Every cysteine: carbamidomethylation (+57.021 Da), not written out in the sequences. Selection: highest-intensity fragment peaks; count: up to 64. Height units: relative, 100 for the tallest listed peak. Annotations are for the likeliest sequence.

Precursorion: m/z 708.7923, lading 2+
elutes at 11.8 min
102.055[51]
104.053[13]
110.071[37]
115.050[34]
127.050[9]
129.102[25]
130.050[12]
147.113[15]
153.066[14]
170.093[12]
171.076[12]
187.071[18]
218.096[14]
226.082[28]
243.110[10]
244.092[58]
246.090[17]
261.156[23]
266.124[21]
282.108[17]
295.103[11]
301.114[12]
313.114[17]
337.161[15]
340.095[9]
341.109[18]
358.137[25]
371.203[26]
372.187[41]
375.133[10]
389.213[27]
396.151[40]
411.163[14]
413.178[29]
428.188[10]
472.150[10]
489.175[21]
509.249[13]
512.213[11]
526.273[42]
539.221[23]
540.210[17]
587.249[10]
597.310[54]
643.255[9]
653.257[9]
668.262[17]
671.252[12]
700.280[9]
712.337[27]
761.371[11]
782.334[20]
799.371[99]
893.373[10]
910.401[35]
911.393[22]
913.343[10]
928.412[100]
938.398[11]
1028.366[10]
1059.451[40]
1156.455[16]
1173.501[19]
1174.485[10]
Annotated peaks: y1 = 147.113, y2 = 261.156, y3 = 389.213, y4 = 526.273, y5 = 597.310, y6 = 712.337, y7 = 799.371, y8 = 928.412, y9 = 1059.451, y10 = 1173.501, y10++ = 587.249, b2 = 115.050, b3 = 244.092, b4 = 358.137, b5 = 489.175, b10 = 1028.366, y1-H2O = 129.102, y3-H2O = 371.203, y3-NH3 = 372.187, y4-NH3 = 509.249, y7-NH3 = 782.334, y8-H2O = 910.401, y8-NH3 = 911.393, y11-NH3++ = 643.255, b3-H2O = 226.082, b4-NH3 = 341.109, b5-NH3 = 472.150, parent-NH3++ = 700.280, internal GE = 187.071, internal NM-CO = 218.096, internal QN = 243.110, internal NM = 246.090, internal HQ = 266.124, internal GEN = 301.114, internal AHQ = 337.161, internal ENM = 375.133, internal SDAH = 411.163, immonium E = 102.055, immonium M = 104.053, immonium H = 110.071
What it could be:
  GGENMESDAHQNK, very strong, 99%
Modifications: none
Molecular formula: C54H85N19O24S
Calculated monoisotopic mass: 1415.5736 Da
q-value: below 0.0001
Source protein: TMED2 (MEDL_67900, A0A8S3VIF2)
Location: 121-133
Order taken from the database: none

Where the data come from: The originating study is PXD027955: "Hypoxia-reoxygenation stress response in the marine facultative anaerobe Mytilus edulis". Origin (species): Mytilus edulis. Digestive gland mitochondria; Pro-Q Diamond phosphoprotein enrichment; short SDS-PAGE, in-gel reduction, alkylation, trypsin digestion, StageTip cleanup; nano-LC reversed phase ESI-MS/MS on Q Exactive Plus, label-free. Experimental condition: material: digestive gland mitochondria; extract: phosphoprotein enrichment; treatment: hypoxia-reoxygenation (10 min anoxia, 15 min reoxygenation). Digested with trypsin.